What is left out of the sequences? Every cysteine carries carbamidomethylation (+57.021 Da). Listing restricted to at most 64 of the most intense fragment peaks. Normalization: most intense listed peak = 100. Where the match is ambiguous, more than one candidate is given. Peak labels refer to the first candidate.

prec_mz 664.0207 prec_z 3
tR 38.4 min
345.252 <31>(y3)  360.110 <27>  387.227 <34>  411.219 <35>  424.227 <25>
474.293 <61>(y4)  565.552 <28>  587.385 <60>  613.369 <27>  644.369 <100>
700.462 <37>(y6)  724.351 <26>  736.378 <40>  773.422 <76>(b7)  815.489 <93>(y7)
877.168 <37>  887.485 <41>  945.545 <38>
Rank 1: SFKPLAEASDEDLIEVVK
Confidence: highly likely
PTMs: none | Theoretical neutral mass: 1989.0306 Da | Mass error: +4.8 ppm | Share of listed intensity explained: 37% | Bond coverage: 5 of 17 | Order not fixed by the main ion series: S1-E7, A8-E11, V16-K18

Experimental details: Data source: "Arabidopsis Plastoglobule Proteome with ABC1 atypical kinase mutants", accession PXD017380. The sample was prepared from Arabidopsis thaliana. Digested with trypsin. The instrument was Q Exactive.